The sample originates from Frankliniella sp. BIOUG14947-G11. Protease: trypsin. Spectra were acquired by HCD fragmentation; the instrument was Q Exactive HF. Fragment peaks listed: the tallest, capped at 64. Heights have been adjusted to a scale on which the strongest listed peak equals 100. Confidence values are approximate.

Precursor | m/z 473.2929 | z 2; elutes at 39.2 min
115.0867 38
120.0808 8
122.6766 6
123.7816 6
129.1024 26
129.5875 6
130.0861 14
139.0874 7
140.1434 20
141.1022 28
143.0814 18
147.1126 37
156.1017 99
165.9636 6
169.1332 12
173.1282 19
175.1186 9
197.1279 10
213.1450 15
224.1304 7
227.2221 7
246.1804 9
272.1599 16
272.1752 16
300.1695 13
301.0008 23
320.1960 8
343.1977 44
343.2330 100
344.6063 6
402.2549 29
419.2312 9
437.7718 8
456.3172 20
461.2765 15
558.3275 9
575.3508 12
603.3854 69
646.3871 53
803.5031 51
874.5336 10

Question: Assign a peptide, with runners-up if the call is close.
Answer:
#1 AAK[+72.0211]FLPVK, probability 90%

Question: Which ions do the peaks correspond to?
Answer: y1 147.1126, y2 246.1804, y3 343.2330, y4 456.3172, y5 603.3854, y6 803.5031, y6(2+) 402.2549, y7 874.5336, y7(2+) 437.7718, b2 143.0814, b3 343.1977, y1-H2O 129.1024, y1-NH3 130.0861, a2 115.0867, int. PV-CO 169.1332, int. PV 197.1279, int. AK[+72.0211] 272.1599, int. AK[+72.0211]F 419.2312, int. K[+72.0211]FL 461.2765, int. K[+72.0211]FLP 558.3275, imm. F 120.0808

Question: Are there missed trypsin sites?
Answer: Zero missed sites.